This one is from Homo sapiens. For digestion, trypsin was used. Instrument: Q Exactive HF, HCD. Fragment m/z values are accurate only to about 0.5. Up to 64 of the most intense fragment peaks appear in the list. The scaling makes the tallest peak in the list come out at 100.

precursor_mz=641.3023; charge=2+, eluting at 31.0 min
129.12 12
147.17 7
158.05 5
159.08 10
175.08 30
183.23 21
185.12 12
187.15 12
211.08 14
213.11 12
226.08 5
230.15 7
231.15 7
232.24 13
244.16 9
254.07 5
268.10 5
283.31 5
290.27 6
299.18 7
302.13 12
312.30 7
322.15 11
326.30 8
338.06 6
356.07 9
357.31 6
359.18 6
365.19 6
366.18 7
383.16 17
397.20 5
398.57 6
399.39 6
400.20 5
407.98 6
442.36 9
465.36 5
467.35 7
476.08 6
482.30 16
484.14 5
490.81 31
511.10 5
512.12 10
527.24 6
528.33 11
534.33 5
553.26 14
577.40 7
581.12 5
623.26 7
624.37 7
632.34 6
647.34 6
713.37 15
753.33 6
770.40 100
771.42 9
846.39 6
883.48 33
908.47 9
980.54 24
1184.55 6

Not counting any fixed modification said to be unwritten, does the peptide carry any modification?
Yes, the peptide is modified: carbamidomethylation on C7.

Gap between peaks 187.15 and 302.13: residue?
Observed 114.98, residue mass 115.03, matched to aspartate (D).

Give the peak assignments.
y1: 175.08
y2: 312.30
y3: 383.16
y4: 482.30
y5: 553.26
y6: 713.37
y7: 770.40
y8: 883.48
y8++: 442.36
y9: 980.54
y9++: 490.81
b2: 187.15
b3: 302.13
b5: 512.12
y1-NH3: 158.05
y3-H2O: 365.19
y3-NH3: 366.18
y4-NH3: 465.36
y7-NH3: 753.33
a2: 159.08
precursor-H2O++: 632.34
y7 iso1: 771.42

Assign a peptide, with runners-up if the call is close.
1. ADDPLGC(+57.02)AVAHR, 99%

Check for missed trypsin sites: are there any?
There are none.